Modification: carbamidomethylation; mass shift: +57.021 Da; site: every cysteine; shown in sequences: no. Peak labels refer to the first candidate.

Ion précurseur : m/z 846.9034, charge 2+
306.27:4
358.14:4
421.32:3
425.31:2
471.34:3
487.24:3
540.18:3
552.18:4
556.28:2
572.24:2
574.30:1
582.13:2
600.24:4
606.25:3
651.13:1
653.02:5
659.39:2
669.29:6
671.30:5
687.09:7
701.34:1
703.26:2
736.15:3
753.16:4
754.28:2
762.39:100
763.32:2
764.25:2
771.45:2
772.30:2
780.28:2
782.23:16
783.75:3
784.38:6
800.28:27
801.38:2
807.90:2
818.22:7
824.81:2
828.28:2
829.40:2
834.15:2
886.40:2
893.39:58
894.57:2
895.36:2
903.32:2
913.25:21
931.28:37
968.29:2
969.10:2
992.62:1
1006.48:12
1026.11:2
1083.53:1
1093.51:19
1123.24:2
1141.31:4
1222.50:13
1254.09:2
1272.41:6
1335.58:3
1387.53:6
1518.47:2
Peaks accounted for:
y2: 306.27
y3: 421.32
y4: 552.18
y6: 762.39
y7: 893.39
y8: 1006.48
y9: 1093.51
y10: 1222.50
y11: 1335.58
b3: 358.14
b4: 471.34
b5: 600.24
b6: 687.09
b7: 800.28
b8: 931.28
b11: 1272.41
b12: 1387.53
b13: 1518.47
b6-18: 669.29
b7-18: 782.23
b8-18: 913.25
a5: 572.24
a7: 772.30
y6 M+1: 763.32
b7 M+1: 801.38
y7 M+1: 894.57
Candidate peptides:
- IDEIESLMPIMDMR [99%]
Modifications: none | Elemental formula: C71H121N17O24S3 | Precursor mass error: -0.6 ppm | Matched intensity: 80% | Bonds covered: 10 of 13 | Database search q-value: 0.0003 | Precursor neutral mass: 1691.792 Da

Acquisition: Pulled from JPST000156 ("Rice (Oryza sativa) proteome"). Sampled organism(s): Oryza sativa. Sample conditions: material: undifferentiated cultured cells; extract: tryptic digest. Protease for the digest: trypsin. Acquired on LTQ Orbitrap. Fragment m/z values are accurate only to about 0.5.